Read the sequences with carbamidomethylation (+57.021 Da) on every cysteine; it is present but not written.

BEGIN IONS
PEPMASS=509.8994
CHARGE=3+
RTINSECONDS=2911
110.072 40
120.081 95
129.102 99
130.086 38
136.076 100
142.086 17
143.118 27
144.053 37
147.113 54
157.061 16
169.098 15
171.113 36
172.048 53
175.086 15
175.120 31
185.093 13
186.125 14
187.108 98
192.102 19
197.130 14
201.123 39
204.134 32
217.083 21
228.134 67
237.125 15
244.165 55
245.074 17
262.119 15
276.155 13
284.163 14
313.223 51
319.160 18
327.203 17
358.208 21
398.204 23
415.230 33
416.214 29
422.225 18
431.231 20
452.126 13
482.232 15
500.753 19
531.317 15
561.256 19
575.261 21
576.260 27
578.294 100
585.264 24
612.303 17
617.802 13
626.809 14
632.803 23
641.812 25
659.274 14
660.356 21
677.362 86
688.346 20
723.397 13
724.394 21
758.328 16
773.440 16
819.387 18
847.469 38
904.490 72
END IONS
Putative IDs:
1. DVYTTEMLGHSM[+15.9949]K 90%
Modified residues: oxidation on M12
Chemical formula: C64H102N16O23S2
Calculated mass: 1526.6745 Da
Cleavages seen: 4 of 12
Protein match: Gylcosyl hydrolase 115 C-terminal domain-containing protein (PBR_1604, D8DVJ8)
Location: 702-714
Ions assigned: 110.07 (immonium H), 129.10 (y1-H2O), 130.09 (y1-NH3), 136.08 (immonium Y), 147.11 (y1), 187.11 (a2), 575.26 (y5), 688.35 (y6), 819.39 (y7)
Likely co-fragmented peptide: LGGLVYGNPK (2+), giving 171.11 (b2), 228.13 (b3), 244.17 (y2), 358.21 (y3), 415.23 (y4), 578.29 (y5), 677.36 (y6), 847.47 (y8), 904.49 (y9)

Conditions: This one is from Segatella baroniae B14. Recorded for this sample: strain: B14; material: cells; medium: M2-B. Digest: trypsin. Setup: Q Exactive HF, HCD.